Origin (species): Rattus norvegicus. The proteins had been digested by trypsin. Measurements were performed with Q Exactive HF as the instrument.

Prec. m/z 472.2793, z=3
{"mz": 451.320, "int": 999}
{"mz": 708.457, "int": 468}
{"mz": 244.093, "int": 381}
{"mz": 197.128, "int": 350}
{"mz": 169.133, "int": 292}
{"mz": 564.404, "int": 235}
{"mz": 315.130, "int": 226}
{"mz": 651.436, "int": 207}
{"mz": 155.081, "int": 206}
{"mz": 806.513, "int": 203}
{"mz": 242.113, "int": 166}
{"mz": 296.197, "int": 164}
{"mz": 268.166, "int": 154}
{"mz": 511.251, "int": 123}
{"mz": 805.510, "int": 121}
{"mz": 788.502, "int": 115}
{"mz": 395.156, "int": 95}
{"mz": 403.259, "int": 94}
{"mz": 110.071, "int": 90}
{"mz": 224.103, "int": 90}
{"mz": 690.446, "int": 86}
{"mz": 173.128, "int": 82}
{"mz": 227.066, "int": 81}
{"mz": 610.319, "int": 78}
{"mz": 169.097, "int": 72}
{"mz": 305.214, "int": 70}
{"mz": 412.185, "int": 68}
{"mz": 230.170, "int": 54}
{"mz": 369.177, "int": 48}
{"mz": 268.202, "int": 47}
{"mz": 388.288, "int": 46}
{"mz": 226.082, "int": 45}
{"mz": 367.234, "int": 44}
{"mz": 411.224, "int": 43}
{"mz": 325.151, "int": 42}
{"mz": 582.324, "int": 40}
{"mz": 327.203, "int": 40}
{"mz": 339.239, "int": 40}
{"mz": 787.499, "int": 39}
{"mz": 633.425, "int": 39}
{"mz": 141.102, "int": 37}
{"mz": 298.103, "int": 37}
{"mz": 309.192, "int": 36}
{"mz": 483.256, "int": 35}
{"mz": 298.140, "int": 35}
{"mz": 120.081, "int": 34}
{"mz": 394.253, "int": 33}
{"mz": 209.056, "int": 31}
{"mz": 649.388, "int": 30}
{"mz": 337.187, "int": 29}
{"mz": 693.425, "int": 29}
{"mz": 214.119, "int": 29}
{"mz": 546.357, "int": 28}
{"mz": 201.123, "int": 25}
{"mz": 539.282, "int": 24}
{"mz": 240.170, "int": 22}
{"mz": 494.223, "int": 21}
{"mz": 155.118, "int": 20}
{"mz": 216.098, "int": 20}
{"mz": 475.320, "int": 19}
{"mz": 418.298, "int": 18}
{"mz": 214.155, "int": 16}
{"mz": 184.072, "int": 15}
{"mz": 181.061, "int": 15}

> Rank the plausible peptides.
DQAPVVPGSLK[TMTpro]
Match probability: 0.99
Other contenders: nothing close

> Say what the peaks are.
{"451.320": "y1", "564.404": "y2", "651.436": "y3", "708.457": "y4", "805.510": "y5", "403.259": "y5^2", "244.093": "b2", "315.130": "b3", "412.185": "b4", "511.251": "b5", "610.319": "b6", "633.425": "y3-H2O", "690.446": "y4-H2O", "787.499": "y5-H2O", "394.253": "y5-H2O^2", "226.082": "b2-H2O", "227.066": "b2-NH3", "298.103": "b3-NH3", "395.156": "b4-NH3", "494.223": "b5-NH3", "216.098": "a2", "483.256": "a5", "582.324": "a6", "141.102": "int AP-CO", "155.081": "int PG", "169.097": "int AP", "169.133": "int PV-CO", "173.128": "int SL-CO", "197.128": "int PV", "201.123": "int SL", "224.103": "int PGS-H2O", "242.113": "int PGS", "268.166": "int APV", "296.197": "int PVV", "367.234": "int APVV", "305.214": "tag ion"}